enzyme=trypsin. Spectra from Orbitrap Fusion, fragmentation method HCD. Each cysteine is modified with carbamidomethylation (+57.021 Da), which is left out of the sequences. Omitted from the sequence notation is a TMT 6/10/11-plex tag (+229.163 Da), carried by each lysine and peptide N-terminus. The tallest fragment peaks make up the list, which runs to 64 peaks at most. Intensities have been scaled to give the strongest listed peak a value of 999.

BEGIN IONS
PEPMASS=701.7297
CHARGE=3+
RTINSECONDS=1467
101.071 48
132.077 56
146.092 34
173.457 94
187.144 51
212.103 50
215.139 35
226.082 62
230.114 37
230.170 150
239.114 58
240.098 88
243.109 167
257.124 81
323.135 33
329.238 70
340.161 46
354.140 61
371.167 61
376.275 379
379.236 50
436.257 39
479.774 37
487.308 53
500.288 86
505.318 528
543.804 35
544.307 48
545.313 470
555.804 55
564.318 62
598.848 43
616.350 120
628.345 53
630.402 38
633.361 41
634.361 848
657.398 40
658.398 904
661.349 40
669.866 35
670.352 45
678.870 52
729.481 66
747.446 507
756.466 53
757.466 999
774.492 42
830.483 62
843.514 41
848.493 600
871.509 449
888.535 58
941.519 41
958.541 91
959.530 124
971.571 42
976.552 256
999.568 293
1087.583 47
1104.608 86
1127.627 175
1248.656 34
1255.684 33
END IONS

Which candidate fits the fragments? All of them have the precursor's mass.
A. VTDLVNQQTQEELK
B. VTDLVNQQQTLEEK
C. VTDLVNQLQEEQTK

Choose B, VTDLVNQQQTLEEK. Matched ions (b and y): 11 for A, 15 for B and 8 for C.

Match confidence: 0.99
Peak assignments: b5 (757.466) | b4 (658.398) | y3 (634.361) | y5 (848.493) | y2 (505.318) | y4 (747.446) | b3 (545.313) | b6 (871.509) | y1 (376.275) | b7 (999.568) | y6 (976.552) | b8 (1127.627) | int NQ (243.109) | cleaved tag (230.170) | y6-NH3 (959.530) | y3-H2O (616.350) | y6-H2O (958.541) | y7 (1104.608) | int QQ (257.124) | b1 (329.238) | y5-H2O (830.483) | int NQQ (371.167) | y2-H2O (487.308) | int TL-CO (187.144) | int QT-H2O (212.103) | Q immonium (101.071) | y7-NH3 (1087.583) | a7 (971.571) | a6 (843.514) | a4 (630.402) | y6-H2O++ (479.774) | int QT (230.114) | int TL (215.139) | y7-H2O++ (543.804) | b9 (1255.684)